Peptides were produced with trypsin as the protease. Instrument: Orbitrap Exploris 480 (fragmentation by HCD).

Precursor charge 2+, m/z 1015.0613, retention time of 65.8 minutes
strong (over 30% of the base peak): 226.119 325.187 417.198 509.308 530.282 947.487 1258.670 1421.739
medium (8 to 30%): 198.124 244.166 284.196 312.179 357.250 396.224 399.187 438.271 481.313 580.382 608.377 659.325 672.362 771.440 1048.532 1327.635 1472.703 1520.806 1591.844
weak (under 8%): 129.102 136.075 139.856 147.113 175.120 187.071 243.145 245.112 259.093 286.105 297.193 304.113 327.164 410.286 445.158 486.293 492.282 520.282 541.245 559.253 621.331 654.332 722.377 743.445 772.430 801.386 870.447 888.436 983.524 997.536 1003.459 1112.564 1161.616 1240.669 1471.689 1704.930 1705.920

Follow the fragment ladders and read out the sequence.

The neutral mass of the precursor (m/z 1015.0613, 2+) is 2028.108 Da.

The y series goes from the C-terminus, and its starting value is water plus a proton (19.018):
y1 147.113: +128.095 = K
y? 520.282: +373.169 = a gap, not read here
y? 621.331: +101.049 = T
y? 722.377: +101.046 = T
y? 947.487: +225.110 = a gap that could be P + Q
y? 1048.532: +101.045 = T
y? 1161.616: +113.084 = L/I
y? 1258.670: +97.054 = P
y? 1421.739: +163.069 = Y
y? 1520.806: +99.067 = V
y? 1591.844: +71.038 = A
y? 1704.930: +113.086 = L/I
Step from the final y ion to the whole peptide (MH+): 324.19 = a gap, not read here

Starting from a proton (1.007), the b series reads from the N-terminus:
b2 226.119: +225.112 = a gap that could be P + Q
b3 325.187: +99.068 = V
b4 438.271: +113.084 = L/I
b5 509.308: +71.037 = A
b6 608.377: +99.069 = V
b7 771.440: +163.063 = Y

The steps fix (225.112 Da)VLAVYPLT(225.110 Da)TT(373.169 Da)K, where a mass stands for residues that they leave open. L is written for L/I.

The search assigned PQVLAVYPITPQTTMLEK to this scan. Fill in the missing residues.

225.112: PQ, 225.111 by calculation
225.110: PQ, 225.111 by calculation
373.169: MLE, 373.167 by calculation
Total: 2028.097 Da calculated, 2028.108 Da from the precursor.

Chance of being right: 90%
Identified fragments: 147.113 -> y1+, 520.282 -> y4+, 621.331 -> y5+, 722.377 -> y6+, 947.487 -> y8+, 1048.532 -> y9+, 1161.616 -> y10+, 1258.670 -> y11+, 1421.739 -> y12+, 1520.806 -> y13+, 1591.844 -> y14+, 1704.930 -> y15+, 226.119 -> b2+, 325.187 -> b3+, 438.271 -> b4+, 509.308 -> b5+, 608.377 -> b6+, 771.440 -> b7+, 129.102 -> y1-H2O+, 1240.669 -> y11-H2O+, 492.282 -> b5-NH3+, 198.124 -> a2+, 297.193 -> a3+, 481.313 -> a5+, 580.382 -> a6+, 743.445 -> a7+, 284.196 -> VLA internal, 327.164 -> TPQ internal, 559.253 -> PQTTM internal, 136.075 -> immonium Y, 1705.920 -> y15+ iso1